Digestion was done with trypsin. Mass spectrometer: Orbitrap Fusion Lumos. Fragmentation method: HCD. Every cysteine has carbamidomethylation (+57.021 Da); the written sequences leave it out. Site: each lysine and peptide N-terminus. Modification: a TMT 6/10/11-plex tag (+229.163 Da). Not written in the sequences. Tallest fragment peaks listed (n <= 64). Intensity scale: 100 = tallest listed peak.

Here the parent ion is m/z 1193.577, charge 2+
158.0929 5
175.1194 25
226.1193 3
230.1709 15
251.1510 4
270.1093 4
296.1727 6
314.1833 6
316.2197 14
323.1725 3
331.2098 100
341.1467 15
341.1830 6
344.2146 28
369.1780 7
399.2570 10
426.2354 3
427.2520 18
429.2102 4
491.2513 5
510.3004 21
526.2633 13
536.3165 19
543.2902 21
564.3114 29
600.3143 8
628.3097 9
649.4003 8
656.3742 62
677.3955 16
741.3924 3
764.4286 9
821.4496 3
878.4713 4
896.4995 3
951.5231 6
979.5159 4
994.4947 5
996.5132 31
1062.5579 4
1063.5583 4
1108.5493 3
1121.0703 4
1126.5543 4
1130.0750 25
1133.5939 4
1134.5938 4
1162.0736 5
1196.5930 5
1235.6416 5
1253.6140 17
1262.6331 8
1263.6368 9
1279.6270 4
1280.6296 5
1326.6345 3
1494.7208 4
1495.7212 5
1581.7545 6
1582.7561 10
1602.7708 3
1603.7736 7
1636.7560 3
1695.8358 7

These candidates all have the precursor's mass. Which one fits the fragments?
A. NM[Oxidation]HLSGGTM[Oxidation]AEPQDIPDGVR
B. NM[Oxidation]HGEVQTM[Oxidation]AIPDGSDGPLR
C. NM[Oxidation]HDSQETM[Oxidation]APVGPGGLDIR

(A)

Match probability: 99%
Annotation: 158.0929 -> y1-NH3, 175.1194 -> y1, 226.1193 -> internal PQ, 230.1709 -> cleaved tag, 251.1510 -> internal HL, 270.1093 -> internal PDG, 314.1833 -> y3-NH3, 316.2197 -> a1, 331.2098 -> y3, 341.1467 -> internal PQD, 344.2146 -> b1, 369.1780 -> internal PDGV, 427.2520 -> b2-CH4SO, 429.2102 -> y4-NH3, 491.2513 -> b2, 526.2633 -> y5-NH3, 543.2902 -> y5, 564.3114 -> b3-CH4SO, 600.3143 -> a3, 628.3097 -> b3, 656.3742 -> y6, 677.3955 -> b4-CH4SO, 741.3924 -> b4, 764.4286 -> b5-CH4SO, 821.4496 -> b6-CH4SO, 878.4713 -> b7-CH4SO, 979.5159 -> b8-CH4SO, 996.5132 -> y9, 1126.5543 -> b9-CH4SO, 1196.5930 -> y11, 1279.6270 -> y12-CH4SO, 1280.6296 -> y12-CH4SO+i, 1326.6345 -> b11-CH4SO, 1494.7208 -> y15-CH4SO, 1495.7212 -> y15-CH4SO+i, 1581.7545 -> y16-CH4SO, 1582.7561 -> y16-CH4SO+i